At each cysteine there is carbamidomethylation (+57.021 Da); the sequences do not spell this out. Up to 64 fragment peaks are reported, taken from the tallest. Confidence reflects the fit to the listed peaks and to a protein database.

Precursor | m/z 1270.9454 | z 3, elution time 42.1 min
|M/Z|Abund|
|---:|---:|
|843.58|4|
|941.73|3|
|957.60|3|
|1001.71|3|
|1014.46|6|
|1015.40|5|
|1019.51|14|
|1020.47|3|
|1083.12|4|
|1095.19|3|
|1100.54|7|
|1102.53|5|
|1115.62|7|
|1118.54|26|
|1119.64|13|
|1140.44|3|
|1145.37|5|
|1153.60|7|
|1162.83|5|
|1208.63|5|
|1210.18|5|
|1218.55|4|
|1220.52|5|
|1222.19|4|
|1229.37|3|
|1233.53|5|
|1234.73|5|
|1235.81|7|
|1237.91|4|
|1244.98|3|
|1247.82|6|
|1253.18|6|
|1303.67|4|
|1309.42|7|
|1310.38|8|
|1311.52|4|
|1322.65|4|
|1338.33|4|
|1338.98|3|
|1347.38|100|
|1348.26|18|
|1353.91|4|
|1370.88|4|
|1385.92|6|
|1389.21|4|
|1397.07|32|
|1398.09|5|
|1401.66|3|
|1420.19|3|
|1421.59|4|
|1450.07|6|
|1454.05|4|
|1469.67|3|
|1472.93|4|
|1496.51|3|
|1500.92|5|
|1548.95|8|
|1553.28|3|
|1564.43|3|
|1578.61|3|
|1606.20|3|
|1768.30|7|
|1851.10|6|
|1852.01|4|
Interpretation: LAN(+0.98)GDSFEAIVPQYLIDEQISDYITGNPDQNIEK 50%
Fragment annotation: 843.58 y7 | 957.60 y8 | 1014.46 y9 | 1015.40 y9 13C | 1019.51 b10 | 1020.47 b10 13C | 1115.62 y10 | 1118.54 b11 | 1119.64 b11 13C | 1347.38 y23^2 | 1397.07 y24^2 | 1553.28 y27^2

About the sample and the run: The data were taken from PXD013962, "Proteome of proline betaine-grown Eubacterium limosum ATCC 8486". Species of origin: Eubacterium limosum. The sample: strain: ATCC 8486; material: cells; medium: defined medium with 50 mM proline betaine; treatment: growth substrate proline betaine. Protein digestion was performed with trypsin. The mass spectrometer was Orbitrap Fusion. MS2 resolution: low (0.5 m/z tolerance).